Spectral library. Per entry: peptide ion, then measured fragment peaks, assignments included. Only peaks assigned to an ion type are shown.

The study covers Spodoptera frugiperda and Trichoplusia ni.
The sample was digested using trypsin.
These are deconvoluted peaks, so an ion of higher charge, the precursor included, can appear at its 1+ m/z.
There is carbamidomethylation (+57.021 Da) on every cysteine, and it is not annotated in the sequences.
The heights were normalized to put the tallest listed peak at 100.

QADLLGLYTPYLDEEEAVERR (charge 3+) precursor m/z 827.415
136.076   2.5 (Imm-Y), 172.110   2.3 (a2), 175.119   2.5 (y1), 183.076   2.2 (b2-NH3), 200.103   2.4 (b2), 297.120   6.8 (b3-H2O), 298.105   2.3 (b3-NH3), 315.131   10.8 (b3), 410.207   2.6 (b4-H2O), 411.184   2.5 (b4-NH3)
413.239   2.0 (int(ADLL)), 428.212   2.3 (b4), 489.237   2.1 (int(PYLD)), 509.256   2.8 (y8 2+), 581.296   3.0 (b6-NH3), 759.416   2.0 (y6), 821.422   2.2 (precursor-H2O 3+), 821.743   5.6 (precursor-NH3 3+), 885.416   18.8 (y14 2+), 888.458   2.0 (y7)
961.462   2.0 (y16-H2O 2+), 1017.490   5.8 (y8), 1027.025   12.2 (y17 2+), 1083.551   6.4 (y18 2+), 1141.068   11.7 (y19 2+), 1488.697   3.0 (y12-NH3), 1505.734   18.0 (y12), 1939.941   100.0 (y16)
Est. probability: 99%

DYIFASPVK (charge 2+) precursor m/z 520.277
120.081   5.4 (Imm-F), 129.103   2.0 (y1-H2O), 130.086   1.7 (y1-NH3), 136.076   6.7 (Imm-Y), 147.113   7.2 (y1), 169.134   2.9 (int(PV-CO)), 185.093   1.3 (int(SP)), 197.129   3.5 (int(PV)), 219.113   2.3 (int(FA)), 233.165   9.7 (int(IF-CO))
246.181   2.2 (y2), 251.103   100.0 (a2), 261.160   4.5 (int(IF)), 279.098   38.8 (b2), 284.160   1.9 (int(SPV)), 325.224   1.7 (y3-H2O), 332.195   1.6 (int(IFA)), 343.234   33.1 (y3), 355.198   1.7 (int(ASPV)), 392.182   5.0 (b3)
403.199   1.0 (int(FASP)), 412.256   2.6 (y4-H2O), 430.266   18.7 (y4), 483.293   2.8 (y5-H2O), 501.304   20.8 (y5), 630.362   4.5 (y6-H2O), 648.372   94.6 (y6), 743.447   2.1 (y7-H2O), 761.457   59.2 (y7)
Est. probability: 99%

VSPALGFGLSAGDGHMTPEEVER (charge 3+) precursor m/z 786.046
120.081   5.7 (Imm-F), 169.097   49.5 (b2-H2O), 175.119   12.4 (y1), 256.130   7.5 (int(SPA)), 262.118   8.6 (int(GFG)), 282.181   10.7 (int(PAL)), 757.836   19.5 (y14 2+), 758.360   80.2 (y6), 859.420   39.4 (y7), 936.426   7.5 (y18-NH3 2+)
990.456   61.7 (y8), 1001.472   20.0 (y19 2+), 1036.996   8.7 (y20 2+), 1184.545   22.0 (y10), 1356.563   35.0 (y12), 1514.645   19.1 (y14), 1684.762   56.2 (y16), 1888.848   100.0 (y18)
Est. probability: 99%

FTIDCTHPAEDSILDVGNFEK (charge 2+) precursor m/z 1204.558
120.081   3.5 (Imm-F), 129.102   2.6 (y1-H2O), 130.086   1.5 (y1-NH3), 147.113   4.1 (y1), 249.124   8.9 (b2), 258.144   7.3 (y2-H2O), 276.156   6.7 (y2), 277.120   2.5 (int(FE)), 298.140   2.6 (int(PAE)), 319.142   2.5 (int(GNF))
413.169   2.7 (int(PAED)), 423.224   10.4 (y3), 477.235   6.9 (b4), 537.268   3.9 (y4), 594.288   40.5 (y5), 693.361   35.6 (y6), 720.309   2.6 (b6-H2O), 808.386   19.0 (y7), 827.400   2.4 (y15-NH3 2+), 847.380   37.7 (a7)
857.367   24.4 (b7-H2O), 875.370   34.9 (b7), 921.468   17.2 (y8), 972.431   2.4 (b8), 1043.455   3.3 (b9), 1121.580   9.4 (y10), 1196.051   6.4 (precursor-NH3 2+), 1287.525   8.1 (b11), 1356.551   3.5 (b12-H2O), 1365.641   3.1 (y12)
1374.554   3.9 (b12), 1469.652   6.8 (b13-H2O), 1487.645   7.0 (b13), 1516.737   6.8 (y14-NH3), 1533.750   100.0 (y14), 1600.735   10.6 (b14), 1670.778   3.4 (y15), 1715.767   13.9 (b15), 2408.116   85.1 (precursor)
Est. probability: 99%